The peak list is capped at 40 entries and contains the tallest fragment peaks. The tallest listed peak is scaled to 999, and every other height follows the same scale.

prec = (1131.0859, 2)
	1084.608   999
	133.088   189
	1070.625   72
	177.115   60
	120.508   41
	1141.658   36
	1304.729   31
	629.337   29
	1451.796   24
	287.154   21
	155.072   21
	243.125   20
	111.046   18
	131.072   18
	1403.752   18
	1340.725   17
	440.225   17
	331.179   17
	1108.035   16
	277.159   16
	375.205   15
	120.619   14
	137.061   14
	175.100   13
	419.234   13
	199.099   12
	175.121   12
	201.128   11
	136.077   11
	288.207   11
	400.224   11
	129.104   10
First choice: LSAQC[Carbamidomethyl]SYFYAPALADTIELK, probability 0.90
Modifications: carbamidomethylation on C5; Matched intensity: 11%; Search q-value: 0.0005; Measured neutral mass: 2260.157 Da
Identified fragments:
	1084.608   999 ?
	133.088   189 ?
	1070.625   72 y10+
	177.115   60 ?
	120.508   41 ?
	1141.658   36 y11+
	1304.729   31 y12+
	629.337   29 ?
	1451.796   24 y13+
	287.154   21 ?
	155.072   21 ?
	243.125   20 ?
	111.046   18 ?
	131.072   18 ?
	1403.752   18 ?
	1340.725   17 ?
	440.225   17 ?
	331.179   17 ?
	1108.035   16 ?
	277.159   16 ?
	375.205   15 ?
	120.619   14 ?
	137.061   14 ?
	175.100   13 ?
	419.234   13 ?
	199.099   12 ?
	175.121   12 ?
	201.128   11 b2+
	136.077   11 Imm-Y
	288.207   11 ?
	400.224   11 b4+
	129.104   10 y1-H2O+

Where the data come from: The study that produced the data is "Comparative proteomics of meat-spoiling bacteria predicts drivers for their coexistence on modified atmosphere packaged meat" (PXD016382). Conditions of this sample: material: bacterial cells; medium: meat simulation medium; time: exponential growth phase. The protein sample was treated with trypsin for digestion. The instrument was Q Exactive HF-X, and the fragmentation method was HCD.